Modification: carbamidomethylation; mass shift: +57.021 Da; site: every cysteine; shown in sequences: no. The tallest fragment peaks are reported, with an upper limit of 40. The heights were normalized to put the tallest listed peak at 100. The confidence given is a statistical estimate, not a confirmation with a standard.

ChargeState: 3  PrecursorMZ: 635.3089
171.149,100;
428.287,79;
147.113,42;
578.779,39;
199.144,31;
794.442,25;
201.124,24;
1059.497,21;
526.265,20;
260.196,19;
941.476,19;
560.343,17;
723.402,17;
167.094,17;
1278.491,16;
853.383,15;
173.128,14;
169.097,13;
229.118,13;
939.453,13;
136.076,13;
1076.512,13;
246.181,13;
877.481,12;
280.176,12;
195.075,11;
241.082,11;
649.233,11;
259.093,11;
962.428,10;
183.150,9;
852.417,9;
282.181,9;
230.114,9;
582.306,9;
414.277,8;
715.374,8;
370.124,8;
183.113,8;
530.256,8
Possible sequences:
1. VVEEEEIHSHGDDPALK 99%
Chemical formula: C81H126N22O31
Monoisotopic mass: 1902.8959 Da
Explained intensity: 53%
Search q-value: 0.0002
Fragment matches:
171.149,100 a2;
428.287,79 y4;
147.113,42 y1;
578.779,39 unassigned;
199.144,31 b2;
794.442,25 unassigned;
201.124,24 VE-CO internal;
1059.497,21 unassigned;
526.265,20 unassigned;
260.196,19 y2;
941.476,19 unassigned;
560.343,17 unassigned;
723.402,17 unassigned;
167.094,17 unassigned;
1278.491,16 unassigned;
853.383,15 y15^2;
173.128,14 unassigned;
169.097,13 PA internal;
229.118,13 VE internal;
939.453,13 y9;
136.076,13 unassigned;
1076.512,13 y10;
246.181,13 unassigned;
877.481,12 unassigned;
280.176,12 unassigned;
195.075,11 unassigned;
241.082,11 EE-H2O internal;
649.233,11 unassigned;
259.093,11 EE internal;
962.428,10 unassigned;
183.150,9 unassigned;
852.417,9 y8;
282.181,9 PAL internal;
230.114,9 unassigned;
582.306,9 unassigned;
414.277,8 unassigned;
715.374,8 unassigned;
370.124,8 unassigned;
183.113,8 unassigned;
530.256,8 unassigned

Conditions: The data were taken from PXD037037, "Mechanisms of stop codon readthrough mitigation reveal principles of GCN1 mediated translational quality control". Species listed for the study: Caenorhabditis elegans and Homo sapiens. The peptides come from proteins digested with trypsin. Instrument: Q Exactive HF; fragmentation: HCD.